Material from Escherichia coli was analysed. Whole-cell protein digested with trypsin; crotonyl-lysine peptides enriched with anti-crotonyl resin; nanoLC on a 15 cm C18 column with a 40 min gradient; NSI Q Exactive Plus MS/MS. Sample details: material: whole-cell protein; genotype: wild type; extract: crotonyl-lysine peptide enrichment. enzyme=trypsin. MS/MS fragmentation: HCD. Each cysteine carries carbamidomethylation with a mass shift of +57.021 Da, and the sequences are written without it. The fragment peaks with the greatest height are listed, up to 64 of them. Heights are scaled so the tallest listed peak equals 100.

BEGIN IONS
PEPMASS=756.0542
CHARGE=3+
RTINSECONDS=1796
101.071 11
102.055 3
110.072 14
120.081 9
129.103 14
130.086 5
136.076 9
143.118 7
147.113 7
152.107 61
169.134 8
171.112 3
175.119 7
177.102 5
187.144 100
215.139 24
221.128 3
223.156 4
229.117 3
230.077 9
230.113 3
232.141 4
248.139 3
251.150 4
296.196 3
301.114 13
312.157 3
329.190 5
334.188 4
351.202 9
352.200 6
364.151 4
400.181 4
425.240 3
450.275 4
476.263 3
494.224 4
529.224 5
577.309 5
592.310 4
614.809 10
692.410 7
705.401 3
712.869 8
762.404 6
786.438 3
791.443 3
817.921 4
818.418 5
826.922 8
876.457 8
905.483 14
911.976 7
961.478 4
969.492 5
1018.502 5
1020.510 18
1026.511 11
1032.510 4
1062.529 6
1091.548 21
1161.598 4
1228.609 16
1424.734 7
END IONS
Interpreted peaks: 175.119 (y1 +R); 329.190 (y3 +GP); 476.263 (y4 +F); 577.309 (y5 +T); 791.443 (y7 +TL); 905.483 (y8 +N); 1020.510 (y9 +D); 1091.548 (y10 +A); 1228.609 (y11 +H); 614.809 (y11(2+)); 1424.734 (y12 +K[+68.0262]); 712.869 (y12(2+)); 762.404 (y13(2+) +V); 826.922 (y14(2+) +E); 876.457 (y15(2+) +V); 911.976 (y16(2+) +A); 1026.511 (y18(2+) +ND); 215.139 (b2 +TL); 969.492 (b17(2+)); 817.921 (y14-18(2+)); 818.418 (y14-17(2+)); 312.157 (b3-17); 187.144 (a2); 143.118 (internal AV-28); 171.112 (internal AV); 229.117 (internal VE); 230.077 (internal ND); 296.196 (internal VK[+68.0262]); 301.114 (internal NDA); 334.188 (internal K[+68.0262]H); 400.181 (internal NDAV); 425.240 (internal EVK[+68.0262]); 102.055 (imm. E); 110.072 (imm. H); 120.081 (imm. F)
Possible peptides:
#1 TLNDAVEVK[+68.0262]HADNTLTFGPR (confidence 99%)
Modified residues: crotonylation on K9
Formula: C99H156N28O33
Calculated monoisotopic mass: 2265.1390 Da
Explained intensity: 64%
Bond coverage: 15 of 19
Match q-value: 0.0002
Protein's organism: Escherichia coli